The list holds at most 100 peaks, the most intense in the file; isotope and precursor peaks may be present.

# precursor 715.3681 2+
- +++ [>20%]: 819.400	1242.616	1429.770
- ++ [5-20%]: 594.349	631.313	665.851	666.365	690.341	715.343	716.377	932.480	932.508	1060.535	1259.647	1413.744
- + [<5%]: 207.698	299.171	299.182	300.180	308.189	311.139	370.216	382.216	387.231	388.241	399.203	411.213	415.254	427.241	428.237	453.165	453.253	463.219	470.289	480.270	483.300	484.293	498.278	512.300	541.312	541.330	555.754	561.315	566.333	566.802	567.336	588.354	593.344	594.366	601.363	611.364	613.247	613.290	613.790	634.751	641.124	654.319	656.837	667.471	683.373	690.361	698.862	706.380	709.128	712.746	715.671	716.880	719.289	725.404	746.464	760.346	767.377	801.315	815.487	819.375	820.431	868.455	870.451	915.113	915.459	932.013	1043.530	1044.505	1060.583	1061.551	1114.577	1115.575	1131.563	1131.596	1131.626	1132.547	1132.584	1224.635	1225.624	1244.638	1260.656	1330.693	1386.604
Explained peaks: [(299.171, "b3+"), (593.344, "b6-H2O+"), (656.837, "y11-H2O++"), (690.341, "y5+"), (819.375, "y6+"), (915.459, "y7-NH3+"), (932.480, "y7+"), (1060.535, "y8+"), (1131.563, "y9+"), (1242.616, "y10-NH3+"), (1259.647, "y10+"), (1260.656, "y10+ M+1")]
Match: VAQAQIEEEEKR, probability 0.99
PTMs: none
Formula: C59H100N18O23
Monoisotopic mass: 1428.7209 Da
Error: +0.5 ppm
Explained intensity: 22%
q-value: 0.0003
Precursor neutral mass: 1428.722 Da

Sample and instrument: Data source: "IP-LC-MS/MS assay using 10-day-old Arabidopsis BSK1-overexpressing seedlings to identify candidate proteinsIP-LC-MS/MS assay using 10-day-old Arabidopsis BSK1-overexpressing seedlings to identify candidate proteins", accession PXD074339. The origin of the sample is Arabidopsis thaliana. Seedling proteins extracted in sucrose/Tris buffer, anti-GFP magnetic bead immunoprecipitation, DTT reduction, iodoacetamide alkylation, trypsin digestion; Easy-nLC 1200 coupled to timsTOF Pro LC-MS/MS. Conditions of this sample: material: seedlings; time: 10 days; extract: anti-GFP immunoprecipitation. Enzymatic digestion was performed using trypsin. Instrument used: timsTOF Pro. Fragmentation used: CID.